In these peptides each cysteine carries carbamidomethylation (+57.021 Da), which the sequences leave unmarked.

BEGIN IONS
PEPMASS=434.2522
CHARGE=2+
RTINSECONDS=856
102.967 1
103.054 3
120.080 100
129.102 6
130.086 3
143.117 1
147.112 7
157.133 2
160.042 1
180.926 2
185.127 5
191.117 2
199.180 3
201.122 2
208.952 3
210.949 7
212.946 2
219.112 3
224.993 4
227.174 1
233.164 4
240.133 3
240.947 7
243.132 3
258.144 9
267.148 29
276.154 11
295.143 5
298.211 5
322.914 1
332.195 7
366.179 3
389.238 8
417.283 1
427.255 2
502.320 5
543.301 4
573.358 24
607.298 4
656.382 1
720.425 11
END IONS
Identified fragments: 147.112 -> y1; 276.154 -> y2; 389.238 -> y3; 502.320 -> y4; 573.358 -> y5; 720.425 -> y6; 295.143 -> b2; 366.179 -> b3; 129.102 -> y1-H2O; 130.086 -> y1-NH3; 258.144 -> y2-H2O; 267.148 -> a2; 157.133 -> internal AL-CO; 185.127 -> internal AL; 191.117 -> internal FA-CO; 199.180 -> internal LI-CO; 219.112 -> internal FA; 227.174 -> internal LI; 243.132 -> internal IE; 298.211 -> internal ALI; 332.195 -> internal FAL; 427.255 -> internal ALIE; 120.080 -> F immonium
Rank 1: FFALIEK
Est. probability: 99%
Other contenders: none
Modifications: none; Error: -0.4 ppm; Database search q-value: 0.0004; Source protein: Bifunctional protein argC, mitochondrial (argC, Q54M18); Residues: 368-374; Species: Dictyostelium discoideum; Precursor neutral mass: 866.490 Da; Order not shown by the fragments: none

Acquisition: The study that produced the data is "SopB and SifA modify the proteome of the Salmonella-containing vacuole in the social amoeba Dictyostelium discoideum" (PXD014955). The study's record names Dictyostelium discoideum and Salmonella enterica subsp. enterica serovar Typhimurium str. 14028S. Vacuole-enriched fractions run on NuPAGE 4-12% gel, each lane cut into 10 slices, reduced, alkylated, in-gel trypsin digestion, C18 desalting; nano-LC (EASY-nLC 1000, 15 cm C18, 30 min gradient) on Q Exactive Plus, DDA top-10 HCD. Sample details: fraction: gel slice 3. Proteins were digested with trypsin. Precursor fragmentation: HCD.